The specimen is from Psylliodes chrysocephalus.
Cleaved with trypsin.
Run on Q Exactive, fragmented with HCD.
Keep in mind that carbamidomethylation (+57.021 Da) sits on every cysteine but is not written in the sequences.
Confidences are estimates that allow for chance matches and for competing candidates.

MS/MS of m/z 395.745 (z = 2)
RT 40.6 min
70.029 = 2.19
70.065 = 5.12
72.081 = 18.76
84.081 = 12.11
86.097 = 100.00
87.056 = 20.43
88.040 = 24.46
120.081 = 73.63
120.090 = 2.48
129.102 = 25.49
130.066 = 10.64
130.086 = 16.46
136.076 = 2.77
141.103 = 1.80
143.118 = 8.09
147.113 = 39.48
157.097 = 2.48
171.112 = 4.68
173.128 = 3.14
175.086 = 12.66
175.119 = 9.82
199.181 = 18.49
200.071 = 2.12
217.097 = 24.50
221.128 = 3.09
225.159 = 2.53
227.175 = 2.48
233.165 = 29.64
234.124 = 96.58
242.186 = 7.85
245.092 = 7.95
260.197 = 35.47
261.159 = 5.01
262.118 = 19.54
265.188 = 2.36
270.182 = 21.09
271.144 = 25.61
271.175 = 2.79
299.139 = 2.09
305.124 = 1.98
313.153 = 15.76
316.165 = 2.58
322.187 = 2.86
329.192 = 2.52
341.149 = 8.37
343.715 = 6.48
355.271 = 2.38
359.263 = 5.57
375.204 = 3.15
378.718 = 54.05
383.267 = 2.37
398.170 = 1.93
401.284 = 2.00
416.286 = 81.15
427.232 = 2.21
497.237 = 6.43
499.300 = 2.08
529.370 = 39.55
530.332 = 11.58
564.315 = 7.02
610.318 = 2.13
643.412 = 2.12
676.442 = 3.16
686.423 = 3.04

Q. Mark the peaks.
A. y1 +K = 147.113, y2 +L = 260.197, y3 +V = 359.263, y4 +G = 416.286, y5 +L = 529.370, y5 2+ = 265.188, y6 +F = 676.442, b2 +NF = 262.118, b3 +L = 375.204, y1-H2O = 129.102, y1-NH3 = 130.086, y2-H2O = 242.186, b2-NH3 = 245.092, a1 = 87.056, a2 = 234.124, LG-CO internal = 143.118, GV internal = 157.097, LG internal = 171.112, FL-CO internal = 233.165, FL internal = 261.159, LGV internal = 270.182, LGVL internal = 383.267, imm(V) = 72.081, imm(K-NH3) = 84.081, imm(L/I) = 86.097, imm(F) = 120.081

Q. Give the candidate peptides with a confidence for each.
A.
#1 NFLGVLK, high, 99%